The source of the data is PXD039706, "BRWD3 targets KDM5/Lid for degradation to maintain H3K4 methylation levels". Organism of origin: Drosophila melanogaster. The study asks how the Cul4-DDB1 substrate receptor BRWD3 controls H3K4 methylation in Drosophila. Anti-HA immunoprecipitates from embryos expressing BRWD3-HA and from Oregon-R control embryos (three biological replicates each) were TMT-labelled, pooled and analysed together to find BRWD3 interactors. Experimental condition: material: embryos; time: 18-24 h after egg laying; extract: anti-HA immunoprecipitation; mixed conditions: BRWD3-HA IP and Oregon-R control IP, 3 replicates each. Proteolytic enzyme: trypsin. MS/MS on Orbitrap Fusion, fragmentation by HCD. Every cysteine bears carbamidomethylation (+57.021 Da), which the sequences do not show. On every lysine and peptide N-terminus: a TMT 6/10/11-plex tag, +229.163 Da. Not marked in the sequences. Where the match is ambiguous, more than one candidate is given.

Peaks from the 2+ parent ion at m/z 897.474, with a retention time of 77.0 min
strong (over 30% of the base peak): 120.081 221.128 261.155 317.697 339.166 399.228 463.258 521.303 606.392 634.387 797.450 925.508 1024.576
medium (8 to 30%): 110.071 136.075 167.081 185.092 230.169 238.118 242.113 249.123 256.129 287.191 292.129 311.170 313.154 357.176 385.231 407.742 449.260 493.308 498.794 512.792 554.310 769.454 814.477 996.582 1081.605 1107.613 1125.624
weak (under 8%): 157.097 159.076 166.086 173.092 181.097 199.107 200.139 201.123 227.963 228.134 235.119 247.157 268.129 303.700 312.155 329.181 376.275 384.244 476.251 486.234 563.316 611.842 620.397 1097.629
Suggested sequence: GPHIYQVTPSATFF (prob. 99%)
Molecular formula: C83[13C]4H125N18[15N]O22 | Theoretical neutral mass: 1792.9351 Da | From protein: Proteasome subunit alpha type-1 (Prosalpha6, P12881) | Residues: 141-154 | Measured neutral mass: 1792.933 Da
Peak assignments: 110.071 H immonium | 120.081 F immonium | 136.075 Y immonium | 157.097 internal PS-CO | 159.076 internal SA | 166.086 y1 | 167.081 internal PS-H2O | 173.092 internal AT | 181.097 internal TP-H2O | 185.092 internal PS | 199.107 internal TP | 200.139 internal QV-CO | 201.123 internal VT | 221.128 internal TF-CO | 228.134 internal QV | 230.169 cleaved tag | 235.119 internal PH | 238.118 internal PSA-H2O | 249.123 internal TF | 256.129 internal PSA | 287.191 b1 | 292.129 internal YQ | 311.170 internal QVT-H2O | 313.154 y2 | 329.181 internal QVT | 357.176 internal TPSA | 384.244 b2 | 493.308 a3 | 512.792 b7(2+) | 521.303 b3 | 554.310 b8-H2O(2+) | 563.316 b8(2+) | 606.392 a4 | 611.842 b9(2+) | 634.387 b4 | 769.454 a5 | 797.450 b5 | 925.508 b6 | 996.582 a7 | 1024.576 b7 | 1097.629 a8 | 1107.613 b8-H2O | 1125.624 b8